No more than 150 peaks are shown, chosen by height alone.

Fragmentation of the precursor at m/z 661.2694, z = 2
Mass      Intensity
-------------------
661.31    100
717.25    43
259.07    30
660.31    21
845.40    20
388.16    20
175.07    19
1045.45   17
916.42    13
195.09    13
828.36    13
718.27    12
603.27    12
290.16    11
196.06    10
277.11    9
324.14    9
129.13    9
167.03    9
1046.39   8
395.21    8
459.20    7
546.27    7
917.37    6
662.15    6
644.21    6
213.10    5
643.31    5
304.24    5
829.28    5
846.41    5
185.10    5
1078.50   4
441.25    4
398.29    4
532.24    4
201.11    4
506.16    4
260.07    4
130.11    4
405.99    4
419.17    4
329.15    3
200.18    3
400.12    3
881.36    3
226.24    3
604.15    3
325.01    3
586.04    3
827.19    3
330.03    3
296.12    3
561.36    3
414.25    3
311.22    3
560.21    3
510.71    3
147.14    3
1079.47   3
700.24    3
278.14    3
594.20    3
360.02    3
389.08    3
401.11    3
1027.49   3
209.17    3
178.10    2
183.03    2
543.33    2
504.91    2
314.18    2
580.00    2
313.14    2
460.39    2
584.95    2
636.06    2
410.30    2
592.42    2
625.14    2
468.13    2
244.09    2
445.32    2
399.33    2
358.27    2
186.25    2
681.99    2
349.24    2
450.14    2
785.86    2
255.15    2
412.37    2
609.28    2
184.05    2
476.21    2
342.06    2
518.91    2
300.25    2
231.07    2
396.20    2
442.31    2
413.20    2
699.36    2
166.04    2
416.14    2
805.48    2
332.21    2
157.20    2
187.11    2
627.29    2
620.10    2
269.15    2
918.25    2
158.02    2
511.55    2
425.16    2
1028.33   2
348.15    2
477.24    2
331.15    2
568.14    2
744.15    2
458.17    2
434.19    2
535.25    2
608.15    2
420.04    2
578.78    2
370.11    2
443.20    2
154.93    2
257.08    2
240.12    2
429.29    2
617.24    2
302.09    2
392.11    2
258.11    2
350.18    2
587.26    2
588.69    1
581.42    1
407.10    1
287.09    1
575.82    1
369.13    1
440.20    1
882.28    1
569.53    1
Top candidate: EM[Oxidation]EAQGGPSEDR
Estimated confidence: 99%
Alternatives: none
Modifications: oxidation on M2
Molecular formula: C50H80N16O24S
Calculated mass: 1320.5252 Da
Precursor mass error: -0.7 ppm
Bond coverage: 9 of 11
Source protein: pre-mRNA 3' end processing protein WDR33 (Wdr33, Q8K4P0)
Position in protein: 1240-1251
Protein's organism: Mus musculus
Order not fixed by the main ion series: E1-M2
Ions assigned:
175.07  y_1 +R
290.16  y_2 +D
419.17  y_3 +E
506.16  y_4 +S
603.27  y_5 +P
717.25  y_7 +GG
845.40  y_8 +Q
916.42  y_9 +A
1045.45  y_10 +E
277.11  b_2 +EM[Oxidation]
405.99  b_3 +E
643.31  y_6-NH3
700.24  y_7-NH3
828.36  y_8-NH3
1027.49  y_10-H2O
259.07  b_2-H2O
388.16  b_3-H2O
459.20  b_4-H2O
644.21  b_6-H2O
389.08  b_3-H2O 13C
460.39  b_4-H2O 13C
604.15  y_5 13C
718.27  y_7 13C
829.28  y_8-NH3 13C
846.41  y_8 13C
917.37  y_9 13C
1028.33  y_10-H2O 13C
1046.39  y_10 13C

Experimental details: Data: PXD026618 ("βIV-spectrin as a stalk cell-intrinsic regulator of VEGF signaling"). The sample originates from Mus musculus. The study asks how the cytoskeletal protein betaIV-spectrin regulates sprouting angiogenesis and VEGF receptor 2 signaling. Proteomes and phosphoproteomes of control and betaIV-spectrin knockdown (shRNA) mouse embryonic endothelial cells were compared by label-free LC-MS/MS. Experimental condition: material: endothelial cells. Note that the instrument was Orbitrap Fusion Lumos. Low-resolution MS/MS; allow 0.5 m/z on fragment masses.